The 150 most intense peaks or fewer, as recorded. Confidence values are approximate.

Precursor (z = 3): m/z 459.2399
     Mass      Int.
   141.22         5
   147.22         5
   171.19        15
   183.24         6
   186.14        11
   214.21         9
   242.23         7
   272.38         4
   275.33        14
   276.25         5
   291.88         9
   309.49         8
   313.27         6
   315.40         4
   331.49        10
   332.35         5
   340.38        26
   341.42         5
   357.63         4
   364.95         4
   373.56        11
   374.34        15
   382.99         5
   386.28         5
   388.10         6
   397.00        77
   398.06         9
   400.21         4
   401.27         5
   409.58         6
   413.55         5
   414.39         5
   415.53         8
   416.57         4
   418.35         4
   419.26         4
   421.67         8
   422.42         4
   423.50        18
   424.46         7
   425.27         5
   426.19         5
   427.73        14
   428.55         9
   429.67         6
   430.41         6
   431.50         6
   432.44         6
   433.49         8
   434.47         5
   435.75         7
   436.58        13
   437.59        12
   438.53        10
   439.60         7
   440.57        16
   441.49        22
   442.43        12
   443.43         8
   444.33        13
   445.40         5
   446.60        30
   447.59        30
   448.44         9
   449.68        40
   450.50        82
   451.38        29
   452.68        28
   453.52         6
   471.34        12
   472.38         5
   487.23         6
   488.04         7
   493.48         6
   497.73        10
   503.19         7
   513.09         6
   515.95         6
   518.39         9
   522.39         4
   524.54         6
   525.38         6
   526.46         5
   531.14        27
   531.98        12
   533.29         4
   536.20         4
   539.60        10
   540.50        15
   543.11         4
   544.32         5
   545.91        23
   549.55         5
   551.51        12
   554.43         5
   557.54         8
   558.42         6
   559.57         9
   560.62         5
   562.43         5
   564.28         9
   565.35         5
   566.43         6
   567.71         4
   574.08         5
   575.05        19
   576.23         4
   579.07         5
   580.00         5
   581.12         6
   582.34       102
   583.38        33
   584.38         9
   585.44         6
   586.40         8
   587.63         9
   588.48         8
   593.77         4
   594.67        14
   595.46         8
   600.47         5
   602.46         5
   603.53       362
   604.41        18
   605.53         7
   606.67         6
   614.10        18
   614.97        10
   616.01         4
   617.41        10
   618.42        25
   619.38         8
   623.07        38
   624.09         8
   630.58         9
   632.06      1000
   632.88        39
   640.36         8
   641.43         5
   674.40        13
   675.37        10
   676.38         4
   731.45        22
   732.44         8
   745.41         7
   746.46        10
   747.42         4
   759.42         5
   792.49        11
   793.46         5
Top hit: IGGSSEVEVNEKK (99%)
Calculated monoisotopic mass: 1374.6991 Da
Error: -0.9 ppm
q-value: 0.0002
Neutral mass: 1374.698 Da
Residues the ladder does not order: G3-K13
Annotation: 603.53 -> y11++; 632.06 -> y12++

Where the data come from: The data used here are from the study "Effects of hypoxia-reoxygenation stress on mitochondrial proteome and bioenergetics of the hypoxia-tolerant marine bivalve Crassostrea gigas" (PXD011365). Sample from Magallana gigas. Peptides were generated by digestion with trypsin. Fragment masses are of low resolution, good to about 0.5 m/z.